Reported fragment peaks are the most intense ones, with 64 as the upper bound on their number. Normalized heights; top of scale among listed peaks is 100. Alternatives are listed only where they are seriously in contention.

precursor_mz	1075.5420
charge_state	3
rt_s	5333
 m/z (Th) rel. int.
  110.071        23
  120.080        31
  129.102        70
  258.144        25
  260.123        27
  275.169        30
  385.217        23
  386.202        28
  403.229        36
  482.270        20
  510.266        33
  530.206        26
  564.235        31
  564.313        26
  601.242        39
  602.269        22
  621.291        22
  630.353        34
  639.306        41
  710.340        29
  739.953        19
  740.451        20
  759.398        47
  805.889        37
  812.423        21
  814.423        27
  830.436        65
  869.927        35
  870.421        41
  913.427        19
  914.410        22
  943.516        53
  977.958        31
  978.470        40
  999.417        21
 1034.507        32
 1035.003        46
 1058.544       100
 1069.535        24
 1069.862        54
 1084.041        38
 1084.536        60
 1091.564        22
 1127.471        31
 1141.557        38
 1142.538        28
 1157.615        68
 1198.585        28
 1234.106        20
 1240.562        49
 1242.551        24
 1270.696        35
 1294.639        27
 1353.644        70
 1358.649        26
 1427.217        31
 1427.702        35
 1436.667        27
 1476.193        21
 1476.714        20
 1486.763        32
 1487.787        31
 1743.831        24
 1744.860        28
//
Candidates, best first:
1) TGTLHEAC(+57.02)EQLLKEQSELVDLAENIQQK, probability 99%
PTMs: carbamidomethylation on C8 | Elemental formula: C136H226N38O50S | Mass error: +0.3 ppm | Matched intensity: 70% | Backbone bonds with an ion: 20 of 27 | Species: Homo sapiens | Neutral mass: 3223.604 Da
Fragment ions: y_2 = 275.169; y_3 = 403.229; y_5 = 630.353; y_6 = 759.398; y_7 = 830.436; y_8 = 943.516; y_9 = 1058.544; y_10 = 1157.615; y_11 = 1270.696; y_13 = 1486.763; b_3 = 260.123; b_5 = 510.266; b_6 = 639.306; b_7 = 710.340; b_9 = 999.417; b_10 = 1127.471; b_10++ = 564.235; b_11 = 1240.562; b_12 = 1353.644; b_14++ = 805.889; b_15++ = 869.927; b_16++ = 913.427; b_17++ = 977.958; b_18++ = 1034.507; b_19++ = 1084.041; b_20++ = 1141.557; y_1-H2O = 129.102; y_2-NH3 = 258.144; y_3-H2O = 385.217; y_3-NH3 = 386.202; y_7-H2O = 812.423; b_6-H2O = 621.291; a_5 = 482.270; precursor-H2O+++ = 1069.535; precursor-NH3+++ = 1069.862; immonium H = 110.071; b_15++ isotope = 870.421; b_18++ isotope = 1035.003; b_19++ isotope = 1084.536

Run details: This sample is of Homo sapiens origin. The sample: extract: whole proteome; method: triplex SILAC (light/medium/heavy), basic reversed-phase fractionation, Q Exactive; silac mix: light lenalidomide 1 uM, medium lenalidomide 10 uM, heavy DMSO; fraction: 07. Peptides were produced with trypsin as the protease. The fragments were produced by HCD.